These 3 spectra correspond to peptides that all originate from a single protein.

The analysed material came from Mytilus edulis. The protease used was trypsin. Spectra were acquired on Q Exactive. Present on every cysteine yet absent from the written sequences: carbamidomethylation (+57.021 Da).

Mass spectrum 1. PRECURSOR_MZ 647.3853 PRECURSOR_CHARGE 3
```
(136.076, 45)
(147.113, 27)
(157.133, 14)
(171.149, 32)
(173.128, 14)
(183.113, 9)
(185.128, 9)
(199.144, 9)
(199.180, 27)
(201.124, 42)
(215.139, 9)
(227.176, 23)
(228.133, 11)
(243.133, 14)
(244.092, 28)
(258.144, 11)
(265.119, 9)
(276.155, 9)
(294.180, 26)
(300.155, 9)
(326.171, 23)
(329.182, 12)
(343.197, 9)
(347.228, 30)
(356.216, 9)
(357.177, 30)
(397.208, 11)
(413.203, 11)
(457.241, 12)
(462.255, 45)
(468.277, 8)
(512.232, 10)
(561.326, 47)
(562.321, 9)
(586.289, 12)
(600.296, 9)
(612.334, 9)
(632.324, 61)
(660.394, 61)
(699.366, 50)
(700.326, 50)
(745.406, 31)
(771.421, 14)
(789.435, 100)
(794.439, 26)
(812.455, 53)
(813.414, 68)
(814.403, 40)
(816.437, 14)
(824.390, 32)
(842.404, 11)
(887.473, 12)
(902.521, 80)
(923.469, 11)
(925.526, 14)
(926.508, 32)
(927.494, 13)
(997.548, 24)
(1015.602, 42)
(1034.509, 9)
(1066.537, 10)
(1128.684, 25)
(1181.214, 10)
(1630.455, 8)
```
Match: VTQLADALLLLEVVDSIK
Certainty: 99%
Identified fragments: 147.113 y1; 157.133 internal-LA-CO; 171.149 internal-VV-CO; 173.128 a2; 183.113 b2-H2O; 185.128 internal-LA; 199.144 internal-VV; 199.180 internal-LL-CO; 201.124 b2; 215.139 internal-LE-CO; 227.176 internal-LL; 243.133 internal-LE; 300.155 internal-LAD; 329.182 b3; 343.197 internal-TQL; 347.228 y3; 356.216 internal-LLE; 462.255 y4; 561.326 y5; 660.394 y6; 699.366 b7; 771.421 y7-H2O; 789.435 y7; 794.439 b8-H2O; 812.455 b8; 902.521 y8; 925.526 b9; 1015.602 y9; 1128.684 y10

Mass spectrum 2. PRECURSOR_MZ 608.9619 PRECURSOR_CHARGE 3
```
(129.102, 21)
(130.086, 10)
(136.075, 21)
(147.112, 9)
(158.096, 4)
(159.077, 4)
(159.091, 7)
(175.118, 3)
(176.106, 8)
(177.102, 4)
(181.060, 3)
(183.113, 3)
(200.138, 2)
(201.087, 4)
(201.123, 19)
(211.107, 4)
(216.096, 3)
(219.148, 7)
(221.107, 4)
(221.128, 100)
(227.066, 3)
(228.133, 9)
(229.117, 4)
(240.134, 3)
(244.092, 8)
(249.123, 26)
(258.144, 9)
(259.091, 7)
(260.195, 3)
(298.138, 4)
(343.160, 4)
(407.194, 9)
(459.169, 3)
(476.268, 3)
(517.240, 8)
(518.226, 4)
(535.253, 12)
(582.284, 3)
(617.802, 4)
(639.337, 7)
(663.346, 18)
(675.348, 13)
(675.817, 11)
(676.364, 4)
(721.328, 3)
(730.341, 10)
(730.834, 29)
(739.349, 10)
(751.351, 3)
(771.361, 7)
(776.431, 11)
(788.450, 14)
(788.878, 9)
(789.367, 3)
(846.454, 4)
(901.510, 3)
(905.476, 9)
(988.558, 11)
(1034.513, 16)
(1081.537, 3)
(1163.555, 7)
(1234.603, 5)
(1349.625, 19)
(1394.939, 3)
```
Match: TFVQDAEEEIKQMEK
Certainty: 99%
Identified fragments: 129.102 y1-H2O; 130.086 y1-NH3; 147.112 y1; 200.138 internal-VQ-CO; 201.087 internal-AE; 216.096 internal-QD-CO; 221.128 a2; 228.133 internal-VQ; 244.092 internal-QD; 249.123 b2; 258.144 y2-H2O; 259.091 internal-EE; 343.160 internal-VQD; 407.194 y3; 459.169 internal-AEEE; 517.240 y4-H2O; 518.226 y4-NH3; 535.253 y4; 582.284 y9^2; 617.802 y10^2; 663.346 y5; 730.341 y12-H2O^2; 730.834 y12-NH3^2; 739.349 y12^2; 776.431 y6; 788.878 y13^2; 905.476 y7; 1034.513 y8; 1163.555 y9; 1234.603 y10; 1349.625 y11

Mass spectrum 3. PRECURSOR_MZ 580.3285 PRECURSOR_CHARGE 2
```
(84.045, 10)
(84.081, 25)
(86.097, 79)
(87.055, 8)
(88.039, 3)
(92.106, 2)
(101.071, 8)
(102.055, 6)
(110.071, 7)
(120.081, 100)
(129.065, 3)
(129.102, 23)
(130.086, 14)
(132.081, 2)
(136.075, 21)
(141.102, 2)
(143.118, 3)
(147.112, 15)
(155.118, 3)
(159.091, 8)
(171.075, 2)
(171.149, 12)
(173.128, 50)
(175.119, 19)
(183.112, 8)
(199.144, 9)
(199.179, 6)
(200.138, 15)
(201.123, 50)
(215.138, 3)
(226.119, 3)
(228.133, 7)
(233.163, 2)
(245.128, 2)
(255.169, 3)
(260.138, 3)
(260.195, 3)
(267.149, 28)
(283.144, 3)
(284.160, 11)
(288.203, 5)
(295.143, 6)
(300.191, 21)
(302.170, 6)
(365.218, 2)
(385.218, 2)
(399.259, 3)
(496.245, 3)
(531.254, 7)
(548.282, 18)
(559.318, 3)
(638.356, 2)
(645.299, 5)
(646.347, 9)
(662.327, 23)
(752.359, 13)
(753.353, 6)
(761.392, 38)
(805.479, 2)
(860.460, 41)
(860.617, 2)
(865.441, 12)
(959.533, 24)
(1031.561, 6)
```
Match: SLVVVNPFER
Certainty: 99%
Identified fragments: 84.045 immonium E-H2O; 86.097 immonium L/I; 87.055 immonium N; 102.055 immonium E; 120.081 immonium F; 171.149 internal-VV-CO; 173.128 a2; 175.119 y1; 183.112 b2-H2O; 199.144 internal-VV; 201.123 b2; 245.128 internal-PF; 300.191 b3; 399.259 b4; 531.254 y4-NH3; 548.282 y4; 645.299 y5-NH3; 662.327 y5; 761.392 y6; 860.460 y7; 959.533 y8

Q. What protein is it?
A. Inverted formin-2 (MEDL_12791, A0A8S3QS70).

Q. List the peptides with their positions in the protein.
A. VTQLADALLLLEVVDSIK (102-119), SLVVVNPFER (350-359), TFVQDAEEEIKQMEK (949-963).

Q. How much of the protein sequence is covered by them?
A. covered=43; length=974 residues; coverage=4%